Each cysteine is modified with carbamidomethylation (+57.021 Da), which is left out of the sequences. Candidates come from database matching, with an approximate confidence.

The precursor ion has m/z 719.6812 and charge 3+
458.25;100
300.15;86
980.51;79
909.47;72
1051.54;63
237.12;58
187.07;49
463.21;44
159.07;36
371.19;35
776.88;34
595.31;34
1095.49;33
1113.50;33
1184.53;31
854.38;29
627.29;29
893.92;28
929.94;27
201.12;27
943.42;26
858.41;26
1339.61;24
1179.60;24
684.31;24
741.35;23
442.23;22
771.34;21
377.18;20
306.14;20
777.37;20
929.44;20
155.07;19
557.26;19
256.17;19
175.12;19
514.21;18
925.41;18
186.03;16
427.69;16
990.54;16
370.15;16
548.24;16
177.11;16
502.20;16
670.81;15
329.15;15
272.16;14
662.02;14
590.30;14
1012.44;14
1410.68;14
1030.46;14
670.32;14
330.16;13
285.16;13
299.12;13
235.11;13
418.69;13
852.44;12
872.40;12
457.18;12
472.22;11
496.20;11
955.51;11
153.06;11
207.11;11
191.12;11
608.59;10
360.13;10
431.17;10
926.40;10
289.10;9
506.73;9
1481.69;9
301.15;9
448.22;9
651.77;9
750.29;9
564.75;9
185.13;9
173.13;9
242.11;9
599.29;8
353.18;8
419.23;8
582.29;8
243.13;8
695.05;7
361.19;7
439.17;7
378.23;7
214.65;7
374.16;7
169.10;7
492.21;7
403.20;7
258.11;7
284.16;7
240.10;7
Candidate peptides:
1) DALAAYAAACQAAGGTVHPWR [99%]
Theoretical neutral mass: 2156.0222 Da; Backbone bonds with an ion: 17 of 20; From protein: Mucin-2 (Fcgbp, E9Q9C6); Location: 691-711; Taxon: Mus musculus; Precursor neutral mass: 2156.022 Da; Cleavage: one end was not made by the enzyme; Order not shown by the fragments: D1-A2, G15-V17
Fragment annotation: 175.12 [y1], 361.19 [y2], 458.25 [y3], 595.31 [y4], 852.44 [y7], 909.47 [y8], 980.51 [y9], 1051.54 [y10], 1179.60 [y11], 590.30 [y11++], 1339.61 [y12], 670.32 [y12++], 1410.68 [y13], 1481.69 [y14], 741.35 [y14++], 776.88 [y15++], 858.41 [y16++], 893.92 [y17++], 929.44 [y18++], 187.07 [b2], 300.15 [b3], 371.19 [b4], 442.23 [b5], 353.18 [b4-H2O], 272.16 [a3], 173.13 [int TV-CO], 185.13 [int AL], 201.12 [int TV], 207.11 [int AY-CO], 235.11 [int AY], 256.17 [int ALA], 289.10 [int CQ], 306.14 [int AAY], 360.13 [int ACQ], 377.18 [int AAYA], 419.23 [int LAAY], 431.17 [int AACQ], 670.81 [y12++ isotope], 929.94 [y18++ isotope]

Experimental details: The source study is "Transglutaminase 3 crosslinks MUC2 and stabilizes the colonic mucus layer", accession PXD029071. Sample: Mus musculus. Recorded for this sample: strain: C57BL/6N; material: colonic mucus, MUC2 gel band; genotype: wild type. The proteins had been digested by trypsin. Spectrometer: Q Exactive HF.